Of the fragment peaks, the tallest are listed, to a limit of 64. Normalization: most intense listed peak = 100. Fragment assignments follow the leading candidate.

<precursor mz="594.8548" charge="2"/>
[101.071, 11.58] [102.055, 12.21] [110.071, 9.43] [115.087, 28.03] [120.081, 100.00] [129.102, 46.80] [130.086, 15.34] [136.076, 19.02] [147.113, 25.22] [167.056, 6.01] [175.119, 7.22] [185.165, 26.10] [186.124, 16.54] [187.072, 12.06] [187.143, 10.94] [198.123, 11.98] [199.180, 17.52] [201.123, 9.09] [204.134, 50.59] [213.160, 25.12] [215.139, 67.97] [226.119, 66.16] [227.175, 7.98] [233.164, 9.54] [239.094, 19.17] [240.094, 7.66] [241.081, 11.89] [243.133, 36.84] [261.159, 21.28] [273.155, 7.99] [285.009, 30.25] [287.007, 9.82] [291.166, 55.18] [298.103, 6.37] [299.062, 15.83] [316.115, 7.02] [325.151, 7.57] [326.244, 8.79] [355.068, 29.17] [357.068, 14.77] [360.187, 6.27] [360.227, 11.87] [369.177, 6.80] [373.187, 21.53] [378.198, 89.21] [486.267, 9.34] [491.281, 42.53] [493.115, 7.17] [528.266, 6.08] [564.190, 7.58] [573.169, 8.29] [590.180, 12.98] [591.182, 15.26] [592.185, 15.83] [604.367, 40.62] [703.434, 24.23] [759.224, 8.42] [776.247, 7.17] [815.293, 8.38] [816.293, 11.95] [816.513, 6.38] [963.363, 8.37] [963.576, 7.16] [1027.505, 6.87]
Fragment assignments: 120.081: imm F, 378.198: y4, 226.119: b2, 291.166: y3, 204.134: y2, 129.102: y1-H2O, 491.281: y5, 604.367: y6, 185.165: int. LV-CO, 147.113: y1, 213.160: int. LV, 703.434: y7, 373.187: b3, 261.159: int. FL, 199.180: int. LI-CO, 186.124: y2-H2O, 130.086: y1-NH3, 198.123: a2, 360.227: int. FLV, 101.071: imm Q, 233.164: int. FL-CO, 486.267: b4, 201.123: int. IS, 326.244: int. LVL, 273.155: y3-H2O, 227.175: int. LI, 816.513: y8, 360.187: y4-H2O
Putative peptide: PQFLVLISSGK - 99%
Molecular formula: C56H93N13O15; Theoretical neutral mass: 1187.6914 Da; Precursor error: +3.1 ppm; Share of listed intensity explained: 61%; Measured neutral mass: 1187.695 Da; Residues whose order the peaks leave open: P1-Q2

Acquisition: The biological material was derived from Homo sapiens. Recorded for this sample: material: breast tumour tissue (FFPE) spiked with super-SILAC mix. Fragment ions were generated by HCD.